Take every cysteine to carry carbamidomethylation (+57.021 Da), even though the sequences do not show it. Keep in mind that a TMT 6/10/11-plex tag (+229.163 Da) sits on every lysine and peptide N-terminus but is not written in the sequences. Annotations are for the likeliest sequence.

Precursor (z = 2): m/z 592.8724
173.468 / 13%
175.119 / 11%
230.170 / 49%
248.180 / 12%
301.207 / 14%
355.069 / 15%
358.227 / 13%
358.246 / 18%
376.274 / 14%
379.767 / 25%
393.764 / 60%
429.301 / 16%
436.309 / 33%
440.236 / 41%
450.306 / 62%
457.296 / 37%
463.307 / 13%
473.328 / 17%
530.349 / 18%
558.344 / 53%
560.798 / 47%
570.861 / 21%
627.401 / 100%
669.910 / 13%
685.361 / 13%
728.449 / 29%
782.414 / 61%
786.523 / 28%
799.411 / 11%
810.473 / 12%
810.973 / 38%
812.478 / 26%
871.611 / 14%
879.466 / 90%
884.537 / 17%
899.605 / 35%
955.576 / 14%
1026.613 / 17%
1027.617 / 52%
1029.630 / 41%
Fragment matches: 376.27 y1 +K, 473.33 y2 +P, 530.35 y3 +G, 627.40 y4 +P, 728.45 y5 +T, 884.54 y7 +GV, 301.21 b1 +A, 358.23 b2 +G, 457.30 b3 +V, 558.34 b4 +T, 429.30 a3, 230.17 cleaved tag
Matches:
* AGVTPGPK 99%
Monoisotopic mass: 1183.7331 Da | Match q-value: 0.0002 | Source protein: AMP-dependent synthetase/ligase domain-containing protein (CTHT_0028540, G0S7R4) | Protein positions: 443-450 | Organism: Chaetomium thermophilum | Order taken from the database: none
Probably mixed in: KGAALPPSTGPAPR (3+), giving 175.12 y1, 685.36 y7, 782.41 y8, 786.52 b4, 879.47 y9, 899.61 b5

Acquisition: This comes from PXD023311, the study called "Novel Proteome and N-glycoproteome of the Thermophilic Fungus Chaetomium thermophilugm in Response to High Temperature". In terms of species, the sample is from Thermochaetoides thermophila. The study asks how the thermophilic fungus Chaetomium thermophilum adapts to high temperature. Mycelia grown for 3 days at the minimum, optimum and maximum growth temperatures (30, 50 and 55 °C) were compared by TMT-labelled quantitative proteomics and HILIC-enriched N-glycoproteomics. Digested with trypsin. Spectra were recorded on Q Exactive Plus using HCD fragmentation.